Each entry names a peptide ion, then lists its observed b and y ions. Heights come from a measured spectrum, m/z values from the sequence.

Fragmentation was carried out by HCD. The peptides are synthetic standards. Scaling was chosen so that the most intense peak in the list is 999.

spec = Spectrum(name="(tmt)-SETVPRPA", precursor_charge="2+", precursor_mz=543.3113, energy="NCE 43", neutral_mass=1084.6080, mz=np.array([187.1077, 317.2022, 343.2088, 440.2616, 446.2448, 450.2610, 498.7874, 539.3300, 547.2925, 640.3777, 646.3609, 743.4137, 769.4203]), rel_int=np.array([869, 190, 30, 210, 370, 280, 30, 60, 999, 190, 649, 50, 80]), annotation=["y2", "b1", "y3", "y4", "b2", "b6^2", "b7^2", "y5", "b3", "y6", "b4", "b5", "y7"])

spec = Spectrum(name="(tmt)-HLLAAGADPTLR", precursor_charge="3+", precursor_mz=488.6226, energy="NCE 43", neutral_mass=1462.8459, mz=np.array([175.1190, 184.1182, 240.6602, 243.6554, 288.2030, 297.2023, 332.7208, 367.2291, 368.2394, 389.2507, 480.3132, 486.3035, 593.3973, 601.3304, 664.4344, 672.3675, 729.3890, 800.4261, 871.4632]), rel_int=np.array([190, 60, 70, 50, 40, 90, 70, 999, 150, 60, 649, 829, 120, 30, 50, 10, 50, 40, 30]), annotation=["y1", "b1^2", "b2^2", "y4^2", "y2", "b3^2", "b4^2", "b1", "b5^2", "y3", "b2", "y4", "b3", "y5", "b4", "y6", "y7", "y8", "y9"])

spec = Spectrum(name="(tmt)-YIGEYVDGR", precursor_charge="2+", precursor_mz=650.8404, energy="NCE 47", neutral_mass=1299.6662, mz=np.array([175.1190, 232.1404, 347.1674, 393.2336, 446.2358, 506.3176, 563.3391, 609.2991, 692.3817, 795.3632, 855.4450, 908.4472]), rel_int=np.array([170, 999, 40, 260, 10, 60, 90, 30, 150, 20, 20, 10]), annotation=["y1", "y2", "y3", "b1", "y4", "b2", "b3", "y5", "b4", "y7", "b5", "y8"])

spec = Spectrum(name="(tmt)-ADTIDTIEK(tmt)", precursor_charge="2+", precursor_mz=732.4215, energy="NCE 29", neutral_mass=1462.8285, mz=np.array([301.2073, 376.2757, 416.2343, 505.3183, 517.2819, 618.4024, 630.3660, 719.4501, 745.3929, 834.4770, 846.4406, 947.5611, 959.5247, 1048.6088, 1088.5673, 1163.6357]), rel_int=np.array([160, 430, 649, 270, 150, 60, 230, 899, 999, 290, 170, 120, 210, 589, 330, 230]), annotation=["b1", "y1", "b2", "y2", "b3", "y3", "b4", "y4", "b5", "y5", "b6", "y6", "b7", "y7", "b8", "y8"])

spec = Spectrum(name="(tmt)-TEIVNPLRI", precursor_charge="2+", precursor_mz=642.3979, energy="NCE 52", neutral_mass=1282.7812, mz=np.array([288.2030, 331.2179, 401.2871, 460.2605, 498.3398, 573.3445, 612.3828, 672.4130, 711.4512, 786.4559, 824.5353]), rel_int=np.array([80, 220, 10, 999, 60, 589, 10, 250, 60, 140, 10]), annotation=["y2", "b1", "y3", "b2", "y4", "b3", "y5", "b4", "y6", "b5", "y7"])

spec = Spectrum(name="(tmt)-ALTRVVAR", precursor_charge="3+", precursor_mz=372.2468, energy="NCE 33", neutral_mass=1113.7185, mz=np.array([175.1190, 222.6501, 246.1561, 300.7007, 301.2073, 336.2237, 345.2245, 351.2245, 385.7579, 407.7665, 414.2914, 435.2921, 444.2929, 470.8107, 515.3391]), rel_int=np.array([999, 40, 310, 60, 430, 549, 689, 60, 210, 130, 649, 410, 709, 380, 180]), annotation=["y1", "y4^2", "y2", "y5^2", "b1", "b4^2", "y3", "y6^2", "b5^2", "y7^2", "b2", "b6^2", "y4", "b7^2", "b3"])

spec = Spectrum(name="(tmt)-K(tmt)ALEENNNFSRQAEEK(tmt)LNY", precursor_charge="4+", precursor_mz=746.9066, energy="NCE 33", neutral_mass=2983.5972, mz=np.array([329.7362, 386.2783, 450.7996, 515.3209, 686.3853, 740.3867]), rel_int=np.array([500, 500, 999, 500, 999, 500]), annotation=["b2^2", "b3^2", "b4^2", "b5^2", "b8^2", "b15^3"])

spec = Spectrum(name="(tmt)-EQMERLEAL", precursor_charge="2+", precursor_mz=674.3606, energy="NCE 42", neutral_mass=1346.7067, mz=np.array([132.1019, 203.1390, 359.2128, 452.2314, 487.2714, 508.7735, 573.2947, 601.3668, 608.8133, 618.3119, 730.4094, 747.3544, 861.4499, 989.5084]), rel_int=np.array([210, 150, 420, 420, 669, 60, 290, 210, 50, 999, 30, 360, 160, 200]), annotation=["y1", "y2", "b1", "b5^2", "b2", "b6^2", "b7^2", "y5", "b8^2", "b3", "y6", "b4", "y7", "y8"])

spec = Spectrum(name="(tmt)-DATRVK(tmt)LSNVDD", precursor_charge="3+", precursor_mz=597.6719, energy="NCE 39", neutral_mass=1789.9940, mz=np.array([134.0448, 249.0717, 337.1952, 345.1971, 348.1401, 416.2343, 517.2819, 665.4164, 673.3831, 688.3907, 722.4378, 723.9093, 771.9720, 772.4515, 1019.5571, 1118.6255]), rel_int=np.array([206, 352, 235, 999, 59, 294, 176, 147, 88, 59, 676, 676, 88, 176, 59, 59]), annotation=["y1", "y2", "b4^2", "b1", "y3", "b2", "b3", "b8^2", "b4", "y10^2", "b9^2", "y11^2", "b10^2", "b5", "y7", "y8"])

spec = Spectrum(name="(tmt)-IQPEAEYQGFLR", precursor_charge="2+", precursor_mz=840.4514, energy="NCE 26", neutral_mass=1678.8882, mz=np.array([175.1190, 288.2030, 343.2543, 435.2714, 471.3128, 492.2929, 605.2986, 620.3515, 697.4082, 768.4453, 783.4148, 897.4879, 912.4574, 983.4945, 1060.5513, 1112.5371, 1188.6099, 1209.5898, 1245.6312, 1337.6484, 1392.6997, 1505.7838]), rel_int=np.array([230, 30, 749, 10, 999, 50, 20, 30, 130, 60, 220, 210, 30, 110, 50, 20, 60, 539, 40, 300, 50, 60]), annotation=["y1", "y2", "b1", "y3", "b2", "y4", "y10^2", "y5", "b4", "b5", "y6", "b6", "y7", "y8", "b7", "y9", "b8", "y10", "b9", "y11", "b10", "b11"])

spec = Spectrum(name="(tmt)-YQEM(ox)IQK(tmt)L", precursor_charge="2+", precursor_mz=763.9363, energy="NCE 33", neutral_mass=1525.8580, mz=np.array([393.2336, 489.3598, 521.2921, 617.4184, 650.3347, 698.3890, 730.5024, 797.3701, 877.5378, 910.4542, 1006.5804, 1038.5127, 1134.6390]), rel_int=np.array([999, 519, 559, 629, 679, 629, 330, 160, 120, 140, 120, 100, 170]), annotation=["b1", "y2", "b2", "y3", "b3", "b7^2", "y4", "b4", "y5", "b5", "y6", "b6", "y7"])

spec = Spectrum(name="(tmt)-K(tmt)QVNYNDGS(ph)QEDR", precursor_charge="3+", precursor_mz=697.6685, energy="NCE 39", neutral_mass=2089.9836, mz=np.array([175.1190, 290.1459, 294.2177, 358.2470, 407.7812, 419.1885, 464.8026, 546.3343, 547.2471, 587.4281, 603.3558, 660.8693, 689.3800, 814.5551, 901.4297, 1091.6614]), rel_int=np.array([899, 430, 130, 410, 320, 50, 609, 200, 120, 80, 260, 999, 180, 40, 60, 20]), annotation=["y1", "y2", "b1^2", "b2^2", "b3^2", "y3", "b4^2", "b5^2", "y4", "b1", "b6^2", "b7^2", "b8^2", "b3", "b11^2", "b5"])

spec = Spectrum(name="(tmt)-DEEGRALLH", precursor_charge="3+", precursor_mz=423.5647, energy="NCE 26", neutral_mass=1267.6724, mz=np.array([156.0768, 269.1608, 333.7059, 345.1971, 398.2272, 408.7061, 444.2246, 453.2820, 462.7485, 474.2397, 500.7667, 557.3087, 603.2823, 1000.5261]), rel_int=np.array([450, 30, 180, 50, 30, 50, 50, 20, 30, 80, 330, 999, 160, 20]), annotation=["y1", "y2", "y6^2", "b1", "y7^2", "b5^2", "b6^2", "y4", "y8^2", "b2", "b7^2", "b8^2", "b3", "b7"])